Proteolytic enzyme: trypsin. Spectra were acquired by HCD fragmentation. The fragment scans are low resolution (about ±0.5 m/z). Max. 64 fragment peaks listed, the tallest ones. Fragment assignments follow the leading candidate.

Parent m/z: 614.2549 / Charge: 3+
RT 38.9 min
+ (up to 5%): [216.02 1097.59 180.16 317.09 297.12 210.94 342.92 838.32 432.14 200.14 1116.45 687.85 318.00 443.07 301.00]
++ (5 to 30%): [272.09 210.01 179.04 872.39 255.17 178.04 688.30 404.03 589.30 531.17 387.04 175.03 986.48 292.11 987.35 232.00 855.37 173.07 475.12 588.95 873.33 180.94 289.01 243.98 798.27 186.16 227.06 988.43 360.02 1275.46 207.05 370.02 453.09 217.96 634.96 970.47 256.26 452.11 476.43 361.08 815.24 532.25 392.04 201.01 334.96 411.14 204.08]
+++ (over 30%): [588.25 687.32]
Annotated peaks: y1 = 175.03, a1 = 179.04, y3²⁺ = 186.16, b1 = 207.05, y2-NH3 = 255.17, y2 = 272.09, b2-H2O = 317.09, y4 = 531.17, y4+i = 532.25, y5 = 588.25, y6 = 687.32, y7-NH3 = 798.27, y7 = 815.24, y8-NH3 = 855.37, y8 = 872.39, y8+i = 873.33, y11 = 1275.46
ID: [Carbamyl]-YQC[Carbamidomethyl]AC[Carbamidomethyl]QDGQVGC[Carbamidomethyl]VPR (prob. 75%)
Observed mass: 1839.743 Da